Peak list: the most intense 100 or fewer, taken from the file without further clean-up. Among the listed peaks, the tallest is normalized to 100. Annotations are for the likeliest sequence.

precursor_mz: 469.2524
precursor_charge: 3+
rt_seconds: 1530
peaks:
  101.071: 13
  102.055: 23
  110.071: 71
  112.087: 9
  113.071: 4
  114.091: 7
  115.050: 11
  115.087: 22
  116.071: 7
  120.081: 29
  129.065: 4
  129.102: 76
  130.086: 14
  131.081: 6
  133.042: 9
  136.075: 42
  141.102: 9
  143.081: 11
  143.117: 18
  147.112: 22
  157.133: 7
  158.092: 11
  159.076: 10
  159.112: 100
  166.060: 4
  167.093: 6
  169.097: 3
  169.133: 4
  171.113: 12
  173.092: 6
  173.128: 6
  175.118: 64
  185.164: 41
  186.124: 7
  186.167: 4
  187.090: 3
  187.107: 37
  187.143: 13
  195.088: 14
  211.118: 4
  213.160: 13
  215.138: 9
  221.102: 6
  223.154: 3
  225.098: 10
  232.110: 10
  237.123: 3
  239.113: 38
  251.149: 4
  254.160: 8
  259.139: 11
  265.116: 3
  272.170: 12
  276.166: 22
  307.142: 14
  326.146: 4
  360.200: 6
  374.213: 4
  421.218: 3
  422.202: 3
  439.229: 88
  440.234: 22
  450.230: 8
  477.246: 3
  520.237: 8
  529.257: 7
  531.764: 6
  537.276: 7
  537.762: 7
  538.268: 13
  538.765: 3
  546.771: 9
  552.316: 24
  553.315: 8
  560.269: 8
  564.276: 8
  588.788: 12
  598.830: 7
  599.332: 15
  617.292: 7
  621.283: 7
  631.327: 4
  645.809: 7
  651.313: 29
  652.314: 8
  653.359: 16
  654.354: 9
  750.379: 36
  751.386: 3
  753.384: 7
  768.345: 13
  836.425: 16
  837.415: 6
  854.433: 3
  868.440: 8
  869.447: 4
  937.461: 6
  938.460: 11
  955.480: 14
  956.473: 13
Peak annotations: 175.118 is y1+, 276.166 is y2+, 439.229 is y3+, 552.316 is y4+, 653.359 is y5+, 955.480 is y8+, 546.771 is y9++, 213.160 is b2+, 753.384 is b7+, 854.433 is b8+, 158.092 is y1-NH3+, 259.139 is y2-NH3+, 421.218 is y3-H2O+, 422.202 is y3-NH3+, 938.460 is y8-NH3+, 537.762 is y9-H2O++, 588.788 is y10-NH3++, 836.425 is b8-H2O+, 837.415 is b8-NH3+, 185.164 is a2+, 326.146 is internal-THS, 101.071 is Q immonium, 110.071 is H immonium, 112.087 is R-NH3 immonium, 136.075 is Y immonium, 186.167 is a2+ 13C, 440.234 is y3+ 13C, 553.315 is y4+ 13C
Best candidate: VLTHSSQTIYTR - 99%
Formula: C61H100N18O20
Error: -0.5 ppm
Share of listed intensity explained: 39%
Cleavages seen: 8 of 11
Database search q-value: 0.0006
Protein: 40S ribosomal protein S25 (PANT1444_LOCUS14758, A0A7S0HUB8)
Protein positions: 110-121
Organism: Phaeocystis antarctica
Measured neutral mass: 1404.735 Da
Cleavage: one end was not made by the enzyme

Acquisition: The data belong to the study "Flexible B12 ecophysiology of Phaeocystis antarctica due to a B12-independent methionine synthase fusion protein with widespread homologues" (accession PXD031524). Species: Phaeocystis antarctica. Protease for the digest: trypsin. For these measurements the instrument was Q Exactive.